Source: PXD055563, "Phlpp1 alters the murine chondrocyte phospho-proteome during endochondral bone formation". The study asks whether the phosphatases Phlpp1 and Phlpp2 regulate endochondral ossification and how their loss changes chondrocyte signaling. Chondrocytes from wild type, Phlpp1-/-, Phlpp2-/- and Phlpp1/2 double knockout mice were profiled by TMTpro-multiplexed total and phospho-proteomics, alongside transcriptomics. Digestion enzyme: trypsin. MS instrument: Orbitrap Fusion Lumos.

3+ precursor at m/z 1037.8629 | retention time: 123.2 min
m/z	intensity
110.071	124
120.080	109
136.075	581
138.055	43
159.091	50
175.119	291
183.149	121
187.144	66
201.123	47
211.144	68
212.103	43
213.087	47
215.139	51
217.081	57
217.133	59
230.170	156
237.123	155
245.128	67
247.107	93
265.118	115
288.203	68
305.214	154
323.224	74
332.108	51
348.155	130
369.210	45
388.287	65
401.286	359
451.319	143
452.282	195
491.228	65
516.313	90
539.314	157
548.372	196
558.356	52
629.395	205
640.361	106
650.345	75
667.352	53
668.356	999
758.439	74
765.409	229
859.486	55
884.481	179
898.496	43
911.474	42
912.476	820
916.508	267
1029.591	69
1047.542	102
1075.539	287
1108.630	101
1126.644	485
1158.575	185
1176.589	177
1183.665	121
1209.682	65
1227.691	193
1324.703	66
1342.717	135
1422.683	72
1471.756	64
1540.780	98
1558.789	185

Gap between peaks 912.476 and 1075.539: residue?
Gap: 163.063 | Match: tyrosine (Y) | Residue mass: 163.063

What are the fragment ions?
{"175.119": "y1 +R", "288.203": "y2 +I", "401.286": "y3 +L", "516.313": "y4 +D", "629.395": "y5 +I", "758.439": "y6 +E", "859.486": "y7 +T", "916.508": "y8 +G", "1029.591": "y9 +I", "1126.644": "y10 +P", "1227.691": "y11 +T", "1342.717": "y12 +D", "1471.756": "y13 +E", "1558.789": "y14 +S", "452.282": "b1 +[TMTpro]-F", "539.314": "b2 +S", "668.356": "b3 +E", "765.409": "b4 +P", "912.476": "b5 +F", "1075.539": "b6 +Y", "1176.589": "b7 +T", "898.496": "y8-H2O", "1108.630": "y10-H2O", "1209.682": "y11-H2O", "1324.703": "y12-H2O", "1540.780": "y14-H2O", "650.345": "b3-H2O", "1158.575": "b7-H2O", "1422.683": "b9-H2O", "640.361": "a3", "884.481": "a5", "1047.542": "a6", "183.149": "int(PI-CO)", "187.144": "int(TI-CO)", "201.123": "int(IS)", "211.144": "int(PI)", "215.139": "int(TI)", "217.081": "int(SE)", "217.133": "int(PF-CO)", "237.123": "int(YT-CO)", "245.128": "int(PF)", "247.107": "int(YT-H2O)", "265.118": "int(YT)", "332.108": "int(SED)", "369.210": "int(TPIG)", "120.080": "Imm-F", "136.075": "Imm-Y", "305.214": "intact tag"}

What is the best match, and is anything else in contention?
{"[TMTpro]-FSEPFYTYTISEDTPIGTEIDLIR": "99%"}

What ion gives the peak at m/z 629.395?
The identity of the m/z 629.395 peak is y5: the last 5 residues (IDLIR), charge 1+.